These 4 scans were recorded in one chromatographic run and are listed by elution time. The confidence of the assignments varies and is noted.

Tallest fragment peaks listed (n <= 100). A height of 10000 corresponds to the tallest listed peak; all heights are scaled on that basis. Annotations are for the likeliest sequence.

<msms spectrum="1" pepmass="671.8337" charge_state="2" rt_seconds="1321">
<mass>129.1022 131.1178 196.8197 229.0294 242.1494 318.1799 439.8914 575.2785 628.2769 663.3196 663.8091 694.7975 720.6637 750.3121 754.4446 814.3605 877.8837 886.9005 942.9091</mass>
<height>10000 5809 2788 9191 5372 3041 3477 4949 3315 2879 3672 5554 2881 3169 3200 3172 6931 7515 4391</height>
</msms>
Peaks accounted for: none
Proposed sequence: unassigned
Measured neutral mass: 1341.653 Da

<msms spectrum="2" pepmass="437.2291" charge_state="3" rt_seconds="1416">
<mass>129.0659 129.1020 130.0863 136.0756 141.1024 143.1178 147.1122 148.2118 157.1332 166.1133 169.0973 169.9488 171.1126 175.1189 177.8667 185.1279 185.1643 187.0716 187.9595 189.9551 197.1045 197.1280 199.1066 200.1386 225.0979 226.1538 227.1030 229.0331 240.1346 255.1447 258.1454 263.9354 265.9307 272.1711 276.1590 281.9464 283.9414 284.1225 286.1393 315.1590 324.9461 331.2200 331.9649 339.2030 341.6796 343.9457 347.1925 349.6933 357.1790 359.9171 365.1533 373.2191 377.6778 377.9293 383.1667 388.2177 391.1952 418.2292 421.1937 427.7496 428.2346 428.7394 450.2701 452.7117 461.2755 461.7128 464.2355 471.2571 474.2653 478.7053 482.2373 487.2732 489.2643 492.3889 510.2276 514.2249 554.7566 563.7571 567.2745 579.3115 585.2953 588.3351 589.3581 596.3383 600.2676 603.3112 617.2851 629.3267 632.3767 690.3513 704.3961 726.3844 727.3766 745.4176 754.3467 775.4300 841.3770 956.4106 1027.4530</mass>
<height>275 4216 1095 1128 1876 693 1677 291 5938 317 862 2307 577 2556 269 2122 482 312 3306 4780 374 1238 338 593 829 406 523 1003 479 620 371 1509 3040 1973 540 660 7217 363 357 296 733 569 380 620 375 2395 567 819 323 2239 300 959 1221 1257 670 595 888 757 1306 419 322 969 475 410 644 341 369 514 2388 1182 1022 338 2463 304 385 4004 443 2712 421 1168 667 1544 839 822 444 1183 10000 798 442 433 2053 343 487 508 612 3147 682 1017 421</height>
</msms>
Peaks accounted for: 175.12 [y1], 255.14 [y2-NH3], 272.17 [y2], 373.22 [y3], 418.23 [y7^2+]
Proposed sequence: KC(+57.02)SVMFIATPR
How sure: low, 45%
Not ruled out: -
Measured neutral mass: 1308.665 Da
Probably mixed in: ALVADSHPESER, 3+, precursor 437.55. Ions: 185.13 [b2], 391.20 [y3], 617.29 [y5], 754.35 [y6], 841.38 [y7], 956.41 [y8]

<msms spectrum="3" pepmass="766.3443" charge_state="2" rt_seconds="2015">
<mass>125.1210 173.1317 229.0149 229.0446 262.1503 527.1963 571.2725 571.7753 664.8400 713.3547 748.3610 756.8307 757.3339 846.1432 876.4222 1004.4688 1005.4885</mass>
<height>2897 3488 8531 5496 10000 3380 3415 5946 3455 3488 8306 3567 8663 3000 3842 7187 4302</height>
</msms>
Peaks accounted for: none
Proposed sequence: no confident match
Measured neutral mass: 1530.674 Da

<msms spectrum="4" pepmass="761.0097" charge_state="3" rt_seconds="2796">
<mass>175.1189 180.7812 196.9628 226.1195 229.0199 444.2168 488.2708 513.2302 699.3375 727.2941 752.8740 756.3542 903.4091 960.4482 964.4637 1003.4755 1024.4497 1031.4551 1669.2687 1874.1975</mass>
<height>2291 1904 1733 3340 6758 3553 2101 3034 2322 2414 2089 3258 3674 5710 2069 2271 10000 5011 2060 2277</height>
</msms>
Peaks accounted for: none
Proposed sequence: no confident match
Measured neutral mass: 2280.007 Da

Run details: Sample organism: Homo sapiens. Sample conditions: material: frontal cortex; clinical group: Alzheimer's disease. Peptides were generated by digestion with trypsin. Acquisition: HCD on Orbitrap Eclipse.